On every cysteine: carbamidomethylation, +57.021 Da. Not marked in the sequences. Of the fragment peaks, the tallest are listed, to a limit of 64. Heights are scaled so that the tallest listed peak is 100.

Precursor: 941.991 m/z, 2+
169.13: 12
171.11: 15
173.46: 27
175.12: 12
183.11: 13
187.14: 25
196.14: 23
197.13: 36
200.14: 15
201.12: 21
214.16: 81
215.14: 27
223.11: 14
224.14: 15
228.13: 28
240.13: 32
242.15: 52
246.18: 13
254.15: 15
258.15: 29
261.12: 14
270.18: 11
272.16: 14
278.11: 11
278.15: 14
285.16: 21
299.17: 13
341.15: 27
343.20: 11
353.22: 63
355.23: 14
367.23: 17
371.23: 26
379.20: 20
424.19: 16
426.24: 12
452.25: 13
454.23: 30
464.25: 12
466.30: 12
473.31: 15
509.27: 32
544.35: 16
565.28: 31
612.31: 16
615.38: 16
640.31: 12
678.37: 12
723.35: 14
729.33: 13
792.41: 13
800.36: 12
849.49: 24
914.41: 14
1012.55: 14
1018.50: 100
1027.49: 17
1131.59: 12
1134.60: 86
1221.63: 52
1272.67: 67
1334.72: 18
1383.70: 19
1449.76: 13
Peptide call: LASYNLSPMELYNIVR, 0.85
Modifications: none; Formula: C85H135N21O25S; Monoisotopic mass: 1881.9659 Da; Cleavages seen: 5 of 15; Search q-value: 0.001; Protein match: RND transporter, HAE1/HME family, permease protein (HMPREF0397_1742, D5REV7); Neutral mass: 1881.967 Da; Residues the ladder does not order: L1-S3, Y4-N5, P8-V15
Peak annotations: {"175.12": "y1", "254.15": "b3-H2O", "272.16": "b3", "1134.60": "y9", "1221.63": "y10", "1334.72": "y11"}
Looks chimeric with: IGVTLQPYYSFAANIVK (2+, m/z 942.52): b2 171.11, y2 246.18, b3 270.18, b4 371.23, y4 473.31, y5 544.35, y6 615.38, y8 849.49, y9 1012.55, y11 1272.67

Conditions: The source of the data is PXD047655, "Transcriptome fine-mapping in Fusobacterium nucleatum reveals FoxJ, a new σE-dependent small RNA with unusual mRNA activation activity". organism=Fusobacterium nucleatum subsp. nucleatum ATCC 23726. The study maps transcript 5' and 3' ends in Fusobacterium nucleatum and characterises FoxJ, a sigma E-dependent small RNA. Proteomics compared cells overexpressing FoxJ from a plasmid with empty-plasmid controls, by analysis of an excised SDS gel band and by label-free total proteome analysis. Recorded for this sample: strain: ATCC 23726; material: cells; genome: NZ_CP028109.1. The peptides come from proteins digested with trypsin. Acquired on Orbitrap Fusion with HCD.